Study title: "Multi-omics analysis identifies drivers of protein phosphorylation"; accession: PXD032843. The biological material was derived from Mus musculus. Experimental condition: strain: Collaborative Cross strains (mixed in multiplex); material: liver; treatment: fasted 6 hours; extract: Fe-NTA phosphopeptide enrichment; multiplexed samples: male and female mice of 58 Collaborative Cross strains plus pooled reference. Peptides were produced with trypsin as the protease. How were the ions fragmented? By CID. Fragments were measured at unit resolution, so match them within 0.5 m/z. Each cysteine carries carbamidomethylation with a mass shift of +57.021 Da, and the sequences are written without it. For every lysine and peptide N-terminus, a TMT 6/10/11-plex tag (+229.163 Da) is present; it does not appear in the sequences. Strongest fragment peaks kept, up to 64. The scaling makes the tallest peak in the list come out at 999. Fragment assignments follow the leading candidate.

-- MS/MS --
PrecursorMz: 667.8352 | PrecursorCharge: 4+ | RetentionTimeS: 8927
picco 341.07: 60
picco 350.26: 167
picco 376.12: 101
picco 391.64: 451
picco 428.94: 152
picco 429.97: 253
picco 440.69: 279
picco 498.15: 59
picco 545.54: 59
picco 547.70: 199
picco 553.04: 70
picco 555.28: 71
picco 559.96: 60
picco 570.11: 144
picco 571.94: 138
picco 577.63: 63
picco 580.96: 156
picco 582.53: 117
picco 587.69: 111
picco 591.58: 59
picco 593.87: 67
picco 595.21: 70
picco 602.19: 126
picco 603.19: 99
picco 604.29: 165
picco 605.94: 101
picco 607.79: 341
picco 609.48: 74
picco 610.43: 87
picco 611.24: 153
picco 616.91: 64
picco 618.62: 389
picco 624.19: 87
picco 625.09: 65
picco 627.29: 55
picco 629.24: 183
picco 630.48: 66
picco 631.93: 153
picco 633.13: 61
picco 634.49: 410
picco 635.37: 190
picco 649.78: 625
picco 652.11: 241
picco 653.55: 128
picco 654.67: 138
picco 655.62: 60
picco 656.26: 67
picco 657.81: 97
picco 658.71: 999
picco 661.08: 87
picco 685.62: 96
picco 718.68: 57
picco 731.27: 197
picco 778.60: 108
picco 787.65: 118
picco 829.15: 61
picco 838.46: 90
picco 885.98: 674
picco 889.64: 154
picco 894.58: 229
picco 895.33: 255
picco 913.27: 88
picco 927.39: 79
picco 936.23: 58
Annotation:
376.12 → y1 +K
602.19 → y3 +PE
350.26 → y4^2+ +P
913.27 → b5
731.27 → b10^2+
838.46 → b12^2+ +IT
391.64 → y5-H3PO4^2+
555.28 → y8-H3PO4^2+
605.94 → y9-H3PO4^2+
885.98 → b13-H2O^2+
627.29 → a3
Match: YFDEEFTAQTITIT(ph)PPEK (very high, 99%)
Modifications: phosphorylation on T14
Monoisotopic mass: 2667.3127 Da
Mass error: -0.4 ppm
Protein match: RAC-gamma serine/threonine-protein kinase (Akt3, Q9WUA6)
Location: 434-451
Measured neutral mass: 2667.312 Da
Order not shown by the fragments: Y1-E5, F6-T10, I11-T12, I13-T14, P16-E17